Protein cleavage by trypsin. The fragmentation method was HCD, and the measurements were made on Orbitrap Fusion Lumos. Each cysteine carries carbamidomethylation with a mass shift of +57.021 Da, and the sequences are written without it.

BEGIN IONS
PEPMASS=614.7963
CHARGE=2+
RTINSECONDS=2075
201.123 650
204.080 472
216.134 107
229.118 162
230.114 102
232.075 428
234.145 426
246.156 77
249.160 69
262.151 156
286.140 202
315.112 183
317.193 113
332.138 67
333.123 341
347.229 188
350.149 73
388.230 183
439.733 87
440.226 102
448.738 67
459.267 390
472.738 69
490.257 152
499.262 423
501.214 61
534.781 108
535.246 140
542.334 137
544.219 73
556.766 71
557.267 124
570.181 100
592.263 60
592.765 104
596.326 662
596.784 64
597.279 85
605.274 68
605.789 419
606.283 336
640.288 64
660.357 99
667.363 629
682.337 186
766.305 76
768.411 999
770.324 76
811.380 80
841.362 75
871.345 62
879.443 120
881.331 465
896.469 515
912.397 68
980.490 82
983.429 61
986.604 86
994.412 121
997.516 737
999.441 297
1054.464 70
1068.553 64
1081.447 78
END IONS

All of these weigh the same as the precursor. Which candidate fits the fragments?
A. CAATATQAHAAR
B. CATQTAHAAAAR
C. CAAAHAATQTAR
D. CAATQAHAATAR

Answer: B
Series b and y, matched ions: 10 for A, 20 for B, 8 for C and 8 for D.

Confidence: confident
Peaks accounted for: a2 204.080, internal-TQ 230.114, b2 232.075, y2 246.156, b3-H2O 315.112, y3 317.193, b3 333.123, y4 388.230, y9-H2O++ 439.733, y9-NH3++ 440.226, y9++ 448.738, y5 459.267, y10-H2O++ 490.257, y10++ 499.262, y11++ 534.781, b5-H2O 544.219, y6 596.326, parent-H2O++ 605.789, parent-NH3++ 606.283, y7 667.363, y8 768.411, b7 770.324, b8 841.362, y9-NH3 879.443, y9 896.469, b9 912.397, y10-NH3 980.490, b10 983.429, y10 997.516, b11 1054.464, y11 1068.553